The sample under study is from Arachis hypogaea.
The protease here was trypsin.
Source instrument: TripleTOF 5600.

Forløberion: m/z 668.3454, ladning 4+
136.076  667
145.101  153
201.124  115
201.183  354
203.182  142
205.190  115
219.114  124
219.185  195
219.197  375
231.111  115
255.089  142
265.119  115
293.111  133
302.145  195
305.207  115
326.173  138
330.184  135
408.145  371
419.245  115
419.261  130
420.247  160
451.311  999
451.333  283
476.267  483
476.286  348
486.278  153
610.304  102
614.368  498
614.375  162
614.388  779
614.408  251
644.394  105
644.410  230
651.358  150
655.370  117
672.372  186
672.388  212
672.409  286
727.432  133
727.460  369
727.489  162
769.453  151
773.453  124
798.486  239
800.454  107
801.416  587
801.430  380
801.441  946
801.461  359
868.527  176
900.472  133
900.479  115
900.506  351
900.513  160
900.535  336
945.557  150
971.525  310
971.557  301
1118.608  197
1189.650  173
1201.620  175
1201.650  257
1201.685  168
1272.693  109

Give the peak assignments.
451.311 is y1, 614.388 is y2, 727.460 is y3, 945.557 is y5, 1189.650 is y7, 419.261 is b1, 476.286 is b2, 672.388 is b4, 801.441 is b5, 900.506 is b6, 971.557 is b7, 1118.608 is b8, 655.370 is b4-NH3, 1201.650 is b9-H2O, 326.173 is int PVE, 136.076 is immonium Y

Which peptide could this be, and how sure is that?
(+304.21)-NGPVEVAFTVYEDFALYK(+304.21) (confident, 99%)

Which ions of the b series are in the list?
b1, b2, b4, b5, b6, b7 and b8.

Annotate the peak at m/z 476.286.
It is b2 at m/z 476.286: the first 2 residues (NG), charge 1+.